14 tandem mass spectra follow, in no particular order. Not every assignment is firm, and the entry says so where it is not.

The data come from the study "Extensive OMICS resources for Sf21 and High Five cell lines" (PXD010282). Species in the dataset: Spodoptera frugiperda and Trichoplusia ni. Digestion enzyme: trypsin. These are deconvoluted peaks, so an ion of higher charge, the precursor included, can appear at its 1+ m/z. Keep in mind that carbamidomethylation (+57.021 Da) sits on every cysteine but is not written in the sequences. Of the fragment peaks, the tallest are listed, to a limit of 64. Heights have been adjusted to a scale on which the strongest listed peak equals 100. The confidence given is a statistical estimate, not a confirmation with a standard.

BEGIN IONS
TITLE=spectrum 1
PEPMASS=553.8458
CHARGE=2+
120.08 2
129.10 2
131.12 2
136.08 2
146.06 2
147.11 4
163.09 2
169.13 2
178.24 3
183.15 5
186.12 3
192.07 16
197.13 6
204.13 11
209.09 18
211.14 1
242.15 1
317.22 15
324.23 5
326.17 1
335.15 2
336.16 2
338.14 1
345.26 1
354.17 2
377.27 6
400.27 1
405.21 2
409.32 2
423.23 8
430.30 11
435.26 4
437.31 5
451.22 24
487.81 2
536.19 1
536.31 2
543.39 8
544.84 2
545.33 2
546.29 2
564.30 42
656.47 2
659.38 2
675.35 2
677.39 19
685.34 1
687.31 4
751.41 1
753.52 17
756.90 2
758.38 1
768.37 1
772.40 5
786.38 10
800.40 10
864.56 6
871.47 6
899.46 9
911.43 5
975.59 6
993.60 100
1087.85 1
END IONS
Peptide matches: no confident match

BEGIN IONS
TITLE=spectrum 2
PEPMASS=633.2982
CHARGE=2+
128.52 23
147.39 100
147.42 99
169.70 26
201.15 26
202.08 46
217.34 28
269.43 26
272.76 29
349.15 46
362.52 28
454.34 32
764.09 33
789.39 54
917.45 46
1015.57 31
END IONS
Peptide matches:
* SNFQDNIQSGR | medium, 75%
Peaks accounted for: 789.39 [y7] | 349.15 [b3] | 917.45 [y8] | 202.08 [b2]

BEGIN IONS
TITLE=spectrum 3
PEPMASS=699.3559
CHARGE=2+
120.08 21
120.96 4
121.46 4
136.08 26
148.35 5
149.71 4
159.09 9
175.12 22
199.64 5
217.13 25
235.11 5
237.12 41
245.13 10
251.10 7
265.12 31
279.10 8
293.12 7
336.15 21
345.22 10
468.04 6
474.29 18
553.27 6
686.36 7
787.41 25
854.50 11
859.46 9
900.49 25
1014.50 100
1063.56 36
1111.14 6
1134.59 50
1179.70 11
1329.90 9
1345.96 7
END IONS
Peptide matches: no reliable match

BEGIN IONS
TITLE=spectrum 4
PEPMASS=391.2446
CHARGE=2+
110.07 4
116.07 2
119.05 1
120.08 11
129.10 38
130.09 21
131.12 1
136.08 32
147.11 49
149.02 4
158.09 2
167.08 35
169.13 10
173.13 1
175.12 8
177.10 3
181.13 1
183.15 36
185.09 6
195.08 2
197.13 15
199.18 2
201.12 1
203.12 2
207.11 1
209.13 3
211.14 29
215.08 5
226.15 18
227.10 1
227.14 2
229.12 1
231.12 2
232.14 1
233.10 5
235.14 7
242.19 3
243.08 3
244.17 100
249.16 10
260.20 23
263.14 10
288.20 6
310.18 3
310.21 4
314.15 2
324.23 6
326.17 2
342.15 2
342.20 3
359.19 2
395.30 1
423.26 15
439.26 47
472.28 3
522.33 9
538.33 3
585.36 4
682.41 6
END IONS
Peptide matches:
* VPIIDPK | fairly high, 90%
Elemental formula: C37H64N8O10
Mass error: +0.1 ppm
Matched intensity: 53%
Backbone bonds with an ion: 6 of 6
Peaks accounted for: 244.17 [y2] | 147.11 [y1] | 439.26 [internal PIID] | 129.10 [y1-H2O] | 130.09 [y1-NH3] | 226.15 [y2-H2O] | 197.13 [b2] | 169.13 [a2] | 324.23 [internal PII] | 682.41 [y6] | 310.21 [b3] | 585.36 [y5] | 538.33 [b5] | 472.28 [y4] | 342.20 [internal IID] | 326.17 [internal IDP] | 359.19 [y3] | 227.14 [y2-NH3]

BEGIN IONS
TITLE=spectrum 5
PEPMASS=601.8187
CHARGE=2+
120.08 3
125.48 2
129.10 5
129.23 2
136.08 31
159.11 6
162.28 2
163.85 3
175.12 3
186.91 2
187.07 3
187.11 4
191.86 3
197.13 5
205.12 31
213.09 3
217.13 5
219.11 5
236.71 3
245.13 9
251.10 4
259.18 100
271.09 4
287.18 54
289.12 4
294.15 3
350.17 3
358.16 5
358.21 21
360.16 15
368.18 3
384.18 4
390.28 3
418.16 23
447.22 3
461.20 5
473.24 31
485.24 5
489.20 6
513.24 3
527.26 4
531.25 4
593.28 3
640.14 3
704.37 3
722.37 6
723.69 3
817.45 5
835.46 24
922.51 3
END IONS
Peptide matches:
* TKLESYLYSV | medium, 65%
Peaks accounted for: 205.12 [y2] | 136.08 [imm. Y] | 835.46 [b7] | 722.37 [b6] | 817.45 [b7-H2O] | 187.11 [y2-H2O] | 704.37 [b6-H2O] | 350.17 [y3-H2O] | 368.18 [y3]

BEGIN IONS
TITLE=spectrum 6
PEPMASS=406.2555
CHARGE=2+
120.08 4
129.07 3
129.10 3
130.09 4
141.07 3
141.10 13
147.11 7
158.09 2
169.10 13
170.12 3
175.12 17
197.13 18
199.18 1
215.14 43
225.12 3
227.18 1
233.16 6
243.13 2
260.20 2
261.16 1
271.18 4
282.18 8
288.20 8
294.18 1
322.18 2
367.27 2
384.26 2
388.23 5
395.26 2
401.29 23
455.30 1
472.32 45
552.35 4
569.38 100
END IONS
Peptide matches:
* ELPALLR | fairly high, 90%
Elemental formula: C37H66N10O10
Mass error: +0.1 ppm
Matched intensity: 83%
Backbone bonds with an ion: 5 of 6
Peaks accounted for: 569.38 [y5] | 472.32 [y4] | 215.14 [a2] | 401.29 [y3] | 175.12 [y1] | 169.10 [internal PA] | 141.10 [internal PA-CO] | 282.18 [internal LPA] | 288.20 [y2] | 271.18 [y2-NH3] | 552.35 [y5-NH3] | 225.12 [b2-H2O] | 243.13 [b2] | 322.18 [b3-H2O] | 158.09 [y1-NH3] | 384.26 [y3-NH3] | 395.26 [internal LPAL] | 455.30 [y4-NH3] | 199.18 [internal LL-CO] | 227.18 [internal LL]

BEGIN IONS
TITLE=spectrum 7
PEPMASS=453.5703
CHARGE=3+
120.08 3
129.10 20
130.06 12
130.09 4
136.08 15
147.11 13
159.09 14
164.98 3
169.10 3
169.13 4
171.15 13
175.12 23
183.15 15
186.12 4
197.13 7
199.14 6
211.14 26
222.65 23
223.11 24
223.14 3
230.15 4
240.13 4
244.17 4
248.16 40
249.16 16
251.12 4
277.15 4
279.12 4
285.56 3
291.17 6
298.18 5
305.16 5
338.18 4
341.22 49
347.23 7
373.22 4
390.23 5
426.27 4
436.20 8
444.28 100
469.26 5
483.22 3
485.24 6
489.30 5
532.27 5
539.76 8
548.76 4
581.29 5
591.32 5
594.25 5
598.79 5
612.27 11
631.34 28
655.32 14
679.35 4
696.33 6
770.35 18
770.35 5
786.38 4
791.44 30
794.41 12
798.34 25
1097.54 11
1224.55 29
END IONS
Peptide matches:
* EDQKEWVPVTK | fairly high, 95%
Elemental formula: C61H95N15O20
Mass error: +0.9 ppm
Matched intensity: 36%
Backbone bonds with an ion: 5 of 10
Source protein: Small ribosomal subunit protein uS5 (LOC118263612, Q8I865)
Location: 45-55
Peaks accounted for: 444.28 [y4] | 248.16 [y2] | 798.34 [b6-H2O] | 222.65 [y4(2+)] | 129.10 [y1-H2O] | 159.09 [imm. W] | 147.11 [y1] | 612.27 [b5-H2O] | 347.23 [y3] | 298.18 [internal PVT] | 130.09 [y1-NH3] | 426.27 [y4-H2O] | 251.12 [b4(2+)] | 230.15 [y2-H2O] | 483.22 [b4-H2O]

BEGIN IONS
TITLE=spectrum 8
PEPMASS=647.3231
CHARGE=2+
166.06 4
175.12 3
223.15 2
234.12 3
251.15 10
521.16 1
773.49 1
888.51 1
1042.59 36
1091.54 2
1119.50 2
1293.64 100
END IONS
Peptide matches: not identified

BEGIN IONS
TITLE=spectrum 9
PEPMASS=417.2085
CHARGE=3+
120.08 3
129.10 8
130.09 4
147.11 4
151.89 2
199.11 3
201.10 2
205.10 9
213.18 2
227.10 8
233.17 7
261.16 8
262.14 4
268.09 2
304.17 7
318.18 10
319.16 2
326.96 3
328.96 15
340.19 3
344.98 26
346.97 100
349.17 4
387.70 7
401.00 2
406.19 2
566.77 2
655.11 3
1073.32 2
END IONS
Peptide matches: unknown

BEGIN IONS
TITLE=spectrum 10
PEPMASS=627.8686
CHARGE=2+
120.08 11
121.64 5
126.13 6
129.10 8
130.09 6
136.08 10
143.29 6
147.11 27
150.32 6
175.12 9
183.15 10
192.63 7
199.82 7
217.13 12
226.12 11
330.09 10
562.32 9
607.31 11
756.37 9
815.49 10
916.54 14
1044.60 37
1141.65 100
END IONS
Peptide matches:
* LPGATIVEDIVK | fairly high, 90%
Elemental formula: C57H99N13O18
Mass error: -0.4 ppm
Matched intensity: 68%
Backbone bonds with an ion: 5 of 11
Source protein: DNA mismatch repair protein Mlh1 (LOC113495300, A0A7E5VNM9)
Location: 347-358
Peaks accounted for: 1141.65 [y11] | 1044.60 [y10] | 147.11 [y1] | 916.54 [y8] | 226.12 [internal PGA] | 815.49 [y7] | 183.15 [a2] | 562.32 [y11-H2O(2+)] | 129.10 [y1-H2O] | 130.09 [y1-NH3]

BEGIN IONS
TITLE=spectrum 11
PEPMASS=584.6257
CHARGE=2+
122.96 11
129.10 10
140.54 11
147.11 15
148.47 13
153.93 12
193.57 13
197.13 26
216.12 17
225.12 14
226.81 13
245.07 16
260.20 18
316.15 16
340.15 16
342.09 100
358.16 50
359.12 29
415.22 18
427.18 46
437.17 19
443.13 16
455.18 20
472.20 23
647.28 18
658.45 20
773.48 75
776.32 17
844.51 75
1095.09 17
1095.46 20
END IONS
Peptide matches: no peptide assigned

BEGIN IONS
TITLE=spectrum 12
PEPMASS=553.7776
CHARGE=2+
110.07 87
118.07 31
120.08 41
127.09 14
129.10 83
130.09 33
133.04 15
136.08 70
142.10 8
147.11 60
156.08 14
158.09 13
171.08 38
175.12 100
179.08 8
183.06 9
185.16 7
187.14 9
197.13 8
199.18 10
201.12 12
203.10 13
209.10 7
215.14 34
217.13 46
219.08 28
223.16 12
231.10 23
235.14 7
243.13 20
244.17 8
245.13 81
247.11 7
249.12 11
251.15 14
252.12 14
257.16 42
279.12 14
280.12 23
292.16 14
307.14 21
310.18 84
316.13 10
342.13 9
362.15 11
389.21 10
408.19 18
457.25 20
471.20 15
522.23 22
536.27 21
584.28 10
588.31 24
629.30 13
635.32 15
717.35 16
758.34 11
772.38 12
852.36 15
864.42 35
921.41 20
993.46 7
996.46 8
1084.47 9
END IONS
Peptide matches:
* LEFEAQVDR | fairly high, 95%
Elemental formula: C48H75N13O17
Mass error: +0.2 ppm
Matched intensity: 20%
Backbone bonds with an ion: 6 of 8
Source protein: Structural maintenance of chromosomes protein (LOC118268960, A0A2H1WK95)
Location: 814-822
Peaks accounted for: 175.12 [y1] | 120.08 [imm. F] | 864.42 [y7] | 215.14 [a2] | 588.31 [y5] | 243.13 [b2] | 717.35 [y6] | 158.09 [y1-NH3] | 389.21 [y3] | 993.46 [y8]

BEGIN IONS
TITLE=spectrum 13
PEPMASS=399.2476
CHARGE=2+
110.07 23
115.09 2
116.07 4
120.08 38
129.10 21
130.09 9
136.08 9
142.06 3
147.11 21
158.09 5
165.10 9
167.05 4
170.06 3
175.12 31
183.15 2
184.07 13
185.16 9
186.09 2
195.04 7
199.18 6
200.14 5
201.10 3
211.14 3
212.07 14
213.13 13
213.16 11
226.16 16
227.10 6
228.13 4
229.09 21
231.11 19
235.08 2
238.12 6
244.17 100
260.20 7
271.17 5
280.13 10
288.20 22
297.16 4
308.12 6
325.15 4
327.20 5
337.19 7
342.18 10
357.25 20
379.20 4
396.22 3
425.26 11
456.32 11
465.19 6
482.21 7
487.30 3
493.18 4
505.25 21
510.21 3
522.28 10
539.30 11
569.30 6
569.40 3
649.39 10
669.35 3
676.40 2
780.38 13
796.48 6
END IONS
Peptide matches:
* NNIVIPK | medium, 80%
Peaks accounted for: 244.17 [y2] | 229.09 [b2] | 129.10 [y1-H2O] | 147.11 [y1] | 357.25 [y3] | 226.16 [y2-H2O] | 212.07 [b2-NH3] | 456.32 [y4] | 342.18 [b3] | 130.09 [y1-NH3] | 327.20 [internal NIV] | 325.15 [b3-NH3] | 201.10 [a2] | 569.40 [y5]

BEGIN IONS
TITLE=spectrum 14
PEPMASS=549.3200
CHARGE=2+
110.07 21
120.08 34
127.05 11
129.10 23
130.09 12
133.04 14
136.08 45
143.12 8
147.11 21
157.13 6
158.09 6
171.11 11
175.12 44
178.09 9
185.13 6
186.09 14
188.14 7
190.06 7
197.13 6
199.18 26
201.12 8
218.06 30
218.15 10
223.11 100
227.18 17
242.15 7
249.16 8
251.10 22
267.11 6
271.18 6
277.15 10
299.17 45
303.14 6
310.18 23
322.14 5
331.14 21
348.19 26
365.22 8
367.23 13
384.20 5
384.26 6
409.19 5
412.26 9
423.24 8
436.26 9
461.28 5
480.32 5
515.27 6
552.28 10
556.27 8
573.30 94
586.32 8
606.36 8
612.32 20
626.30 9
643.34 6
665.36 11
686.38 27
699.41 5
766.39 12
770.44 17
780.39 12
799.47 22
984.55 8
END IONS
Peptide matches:
* LGQLLPSVDR | fairly high, 90%
Elemental formula: C48H84N14O15
Mass error: +1.3 ppm
Matched intensity: 28%
Backbone bonds with an ion: 6 of 9
Peaks accounted for: 573.30 [y5] | 299.17 [b3] | 175.12 [y1] | 686.38 [y6] | 799.47 [y7] | 171.11 [b2] | 412.26 [b4] | 984.55 [y9] | 556.27 [y5-NH3] | 143.12 [a2] | 158.09 [y1-NH3] | 384.26 [a4] | 271.18 [a3]